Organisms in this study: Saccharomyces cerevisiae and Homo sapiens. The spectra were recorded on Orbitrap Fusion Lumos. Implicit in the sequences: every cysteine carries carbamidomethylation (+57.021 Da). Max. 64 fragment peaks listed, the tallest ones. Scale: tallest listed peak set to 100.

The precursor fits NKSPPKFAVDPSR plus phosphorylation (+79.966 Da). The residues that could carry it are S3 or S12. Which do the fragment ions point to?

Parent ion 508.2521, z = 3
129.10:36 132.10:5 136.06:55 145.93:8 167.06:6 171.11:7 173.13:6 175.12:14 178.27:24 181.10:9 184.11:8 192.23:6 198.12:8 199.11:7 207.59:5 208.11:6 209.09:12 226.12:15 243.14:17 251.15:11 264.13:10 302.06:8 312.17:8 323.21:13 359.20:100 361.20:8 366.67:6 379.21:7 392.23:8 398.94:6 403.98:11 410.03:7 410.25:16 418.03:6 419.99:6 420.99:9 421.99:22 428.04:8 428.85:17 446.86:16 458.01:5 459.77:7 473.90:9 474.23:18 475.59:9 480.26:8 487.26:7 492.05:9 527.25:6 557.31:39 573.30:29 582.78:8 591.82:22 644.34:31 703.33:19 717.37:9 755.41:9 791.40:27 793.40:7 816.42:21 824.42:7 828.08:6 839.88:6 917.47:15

Judged by y3 at 359.20, y10 2+ at 557.31 and y6 at 644.34, the fit is to S3 and not to S12. With the modification at S3, the peptide reads NKS(ph)PPKFAVDPSR.

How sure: almost certain
Peak identities: 175.12 [y1], 359.20 [y3], 474.23 [y4], 573.30 [y5], 644.34 [y6], 791.40 [y7], 557.31 [y10 2+], 243.14 [b2], 366.67 [b6 2+], 582.78 [b10 2+], 591.82 [y11-H3PO4 2+], 226.12 [b2-NH3], 312.17 [b3-H3PO4], 475.59 [parent-H3PO4 3+], 323.21 [internal-PPK]